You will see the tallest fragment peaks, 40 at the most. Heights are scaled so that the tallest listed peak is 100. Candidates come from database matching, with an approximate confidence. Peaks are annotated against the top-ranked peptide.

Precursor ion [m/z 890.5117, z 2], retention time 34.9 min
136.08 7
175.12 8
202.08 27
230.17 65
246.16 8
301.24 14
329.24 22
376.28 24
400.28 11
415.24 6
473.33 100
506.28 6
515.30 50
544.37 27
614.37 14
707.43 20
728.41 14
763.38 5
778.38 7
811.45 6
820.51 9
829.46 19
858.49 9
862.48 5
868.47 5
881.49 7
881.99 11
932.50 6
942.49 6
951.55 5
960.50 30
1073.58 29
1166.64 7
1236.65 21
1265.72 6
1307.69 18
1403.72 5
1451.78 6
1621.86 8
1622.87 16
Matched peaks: 136.08 imm(Y) | 230.17 cleaved tag | 301.24 a1 | 329.24 b1 | 376.28 y1 | 400.28 b2 | 473.33 y2 | 515.30 b3 | 544.37 y3 | 614.37 b4 | 707.43 y4 | 728.41 b5 | 811.45 b6-H2O | 820.51 y5 | 829.46 b6 | 881.99 prec-NH3^2 | 932.50 a7 | 942.49 b7-H2O | 951.55 y6 | 960.50 b7 | 1073.58 b8 | 1166.64 y8 | 1236.65 b9 | 1265.72 y9 | 1307.69 b10 | 1451.78 y11
Candidate peptides:
1. (tmt)-VADVNTMIYAPK(tmt), 99%
Modified residues: a TMT 6/10/11-plex tag on the N-terminus and a TMT 6/10/11-plex tag on K12
Molecular formula: C75[13C]8H136N16[15N]2O22S
Theoretical neutral mass: 1779.0006 Da
Mass error: +4.6 ppm
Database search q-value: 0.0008
Observed mass: 1779.009 Da
Stretches of unproven order: none

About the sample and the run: Species of origin: Chryseobacterium sp. P567. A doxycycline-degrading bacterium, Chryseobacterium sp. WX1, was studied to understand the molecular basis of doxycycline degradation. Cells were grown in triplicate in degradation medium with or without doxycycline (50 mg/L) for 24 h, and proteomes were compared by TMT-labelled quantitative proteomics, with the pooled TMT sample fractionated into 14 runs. Experimental condition: strain: WX1; material: cells; time: 24 h; medium: doxycycline degradation medium. The digesting enzyme was trypsin. MS instrument: Orbitrap Exploris 480 | fragmentation: HCD.